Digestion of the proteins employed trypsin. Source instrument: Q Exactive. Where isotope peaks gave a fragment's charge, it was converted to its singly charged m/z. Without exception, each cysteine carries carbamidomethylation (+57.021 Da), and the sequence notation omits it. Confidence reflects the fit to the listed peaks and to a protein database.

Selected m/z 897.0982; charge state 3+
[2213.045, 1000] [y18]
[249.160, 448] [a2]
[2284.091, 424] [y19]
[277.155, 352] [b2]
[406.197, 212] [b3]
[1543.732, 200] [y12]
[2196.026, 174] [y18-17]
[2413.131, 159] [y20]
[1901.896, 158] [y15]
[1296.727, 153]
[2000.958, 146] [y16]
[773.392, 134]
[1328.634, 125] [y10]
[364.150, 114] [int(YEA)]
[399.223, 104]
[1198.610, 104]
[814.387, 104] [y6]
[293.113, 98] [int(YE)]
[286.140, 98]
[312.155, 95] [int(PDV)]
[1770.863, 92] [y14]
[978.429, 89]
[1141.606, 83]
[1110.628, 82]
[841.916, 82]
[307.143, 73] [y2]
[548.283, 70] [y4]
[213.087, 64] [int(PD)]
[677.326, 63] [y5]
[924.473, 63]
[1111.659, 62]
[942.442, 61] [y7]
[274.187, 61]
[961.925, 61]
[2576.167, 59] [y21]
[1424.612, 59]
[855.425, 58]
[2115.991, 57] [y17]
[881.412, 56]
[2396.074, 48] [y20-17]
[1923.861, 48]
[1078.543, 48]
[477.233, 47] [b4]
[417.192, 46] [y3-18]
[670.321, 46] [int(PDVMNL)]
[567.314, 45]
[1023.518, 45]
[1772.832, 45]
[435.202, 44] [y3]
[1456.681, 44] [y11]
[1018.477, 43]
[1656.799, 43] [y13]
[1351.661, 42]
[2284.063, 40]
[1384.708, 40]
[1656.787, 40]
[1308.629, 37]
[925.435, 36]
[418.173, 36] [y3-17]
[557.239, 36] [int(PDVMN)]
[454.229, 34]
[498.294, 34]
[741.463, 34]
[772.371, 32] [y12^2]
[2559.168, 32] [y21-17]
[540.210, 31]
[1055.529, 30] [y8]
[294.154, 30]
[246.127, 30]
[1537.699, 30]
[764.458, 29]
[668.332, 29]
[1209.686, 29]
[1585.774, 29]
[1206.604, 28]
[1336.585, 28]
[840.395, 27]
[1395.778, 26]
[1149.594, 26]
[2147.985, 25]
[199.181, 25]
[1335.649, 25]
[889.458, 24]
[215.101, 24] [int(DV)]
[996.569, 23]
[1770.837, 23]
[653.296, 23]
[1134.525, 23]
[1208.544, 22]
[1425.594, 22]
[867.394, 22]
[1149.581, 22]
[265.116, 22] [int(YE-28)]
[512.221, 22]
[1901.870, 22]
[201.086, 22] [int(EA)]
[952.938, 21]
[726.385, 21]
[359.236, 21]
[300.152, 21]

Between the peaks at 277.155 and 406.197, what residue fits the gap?
Difference 129.042, in line with glutamate (E) (residue mass 129.043).

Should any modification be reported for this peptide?
Nope.

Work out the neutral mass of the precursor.
Mass (neutral) 2688.273 Da, computed as (m/z − 1.00728) × 3.

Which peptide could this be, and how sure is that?
IYEAPDVMNLSQWSLQHEIQCK
P(correct): 99%
Close rivals: nothing close

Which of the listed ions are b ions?
b2, b3 and b4.

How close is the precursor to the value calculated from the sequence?
Theoretical m/z 897.0965; mass error +1.9 ppm.

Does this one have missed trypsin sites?
No missed sites.